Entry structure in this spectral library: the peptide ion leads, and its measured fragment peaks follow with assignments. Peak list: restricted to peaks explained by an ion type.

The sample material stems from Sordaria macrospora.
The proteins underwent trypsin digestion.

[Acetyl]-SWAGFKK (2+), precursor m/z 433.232
84.081 = 9 "imm K-NH3"
102.055 = 10 "a1"
120.081 = 4 "imm F"
129.065 = 1 "internal AG"
129.102 = 47 "y1-H2O"
130.050 = 10 "b1"
130.086 = 7 "y1-NH3"
147.113 = 12 "y1"
159.091 = 100 "imm W"
230.130 = 6 "internal WA-CO"
257.197 = 2 "y2-H2O"
258.124 = 3 "internal WA"
275.208 = 12 "y2"
276.170 = 8 "internal FK"
298.118 = 30 "b2-H2O"
315.144 = 1 "internal WAG"
316.130 = 8 "b2"
333.190 = 2 "internal GFK"
360.196 = 12 "y6-NH3++"
368.710 = 10 "y6++"
387.166 = 3 "b3"
404.227 = 2 "internal AGFK"
424.229 = 2 "p-H2O++"
479.297 = 35 "y4"
550.335 = 54 "y5"
736.406 = 7 "y6"
Posterior probability: 99%

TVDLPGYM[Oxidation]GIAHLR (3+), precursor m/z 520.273
110.070 = 1 "imm H"
136.076 = 10 "imm Y"
155.081 = 10 "internal PG"
173.128 = 100 "a2"
175.119 = 10 "y1"
201.123 = 39 "b2"
215.103 = 2 "internal VD"
229.119 = 3 "internal DL"
288.203 = 5 "y2"
298.137 = 2 "b3-H2O"
316.149 = 30 "b3"
318.143 = 8 "internal PGY"
425.261 = 7 "y3"
465.180 = 3 "internal PGYM[Oxidation]"
488.750 = 2 "y8++"
496.298 = 18 "y4"
517.265 = 3 "y9++"
609.381 = 4 "y5"
635.286 = 3 "internal PGYM[Oxidation]GI"
666.404 = 28 "y6"
749.440 = 15 "y7-CH4SO"
813.438 = 15 "y7"
912.503 = 6 "y8-CH4SO"
969.526 = 14 "y9-CH4SO"
976.496 = 4 "y8"
1033.521 = 14 "y9"
1066.574 = 8 "y10-CH4SO"
Posterior probability: 99%